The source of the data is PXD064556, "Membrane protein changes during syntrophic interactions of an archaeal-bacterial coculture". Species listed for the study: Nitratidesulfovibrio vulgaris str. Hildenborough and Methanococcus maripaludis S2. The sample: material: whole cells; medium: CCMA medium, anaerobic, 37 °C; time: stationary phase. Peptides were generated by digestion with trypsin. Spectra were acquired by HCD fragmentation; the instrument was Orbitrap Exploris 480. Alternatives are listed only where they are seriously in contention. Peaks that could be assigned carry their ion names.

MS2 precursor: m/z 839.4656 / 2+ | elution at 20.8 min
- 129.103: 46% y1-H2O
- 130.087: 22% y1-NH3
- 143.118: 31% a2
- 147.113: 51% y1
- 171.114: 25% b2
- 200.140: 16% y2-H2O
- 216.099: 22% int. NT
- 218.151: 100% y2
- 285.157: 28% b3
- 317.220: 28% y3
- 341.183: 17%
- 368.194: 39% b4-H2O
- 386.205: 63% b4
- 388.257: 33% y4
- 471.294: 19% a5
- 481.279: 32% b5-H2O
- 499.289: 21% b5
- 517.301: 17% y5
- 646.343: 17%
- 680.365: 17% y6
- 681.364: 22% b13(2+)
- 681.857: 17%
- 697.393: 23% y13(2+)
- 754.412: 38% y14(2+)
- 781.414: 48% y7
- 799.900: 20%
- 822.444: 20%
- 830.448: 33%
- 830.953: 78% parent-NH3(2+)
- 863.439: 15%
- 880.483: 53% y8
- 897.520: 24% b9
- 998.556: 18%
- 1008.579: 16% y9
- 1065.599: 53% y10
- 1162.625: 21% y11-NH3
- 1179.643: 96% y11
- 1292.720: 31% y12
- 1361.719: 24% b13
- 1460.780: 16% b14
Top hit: GLNTLNGKVTYEAVAK
ID confidence: 0.50
Next best: GLNTINGKVTYEAVAK, probability 0.50
Measured neutral mass: 1676.917 Da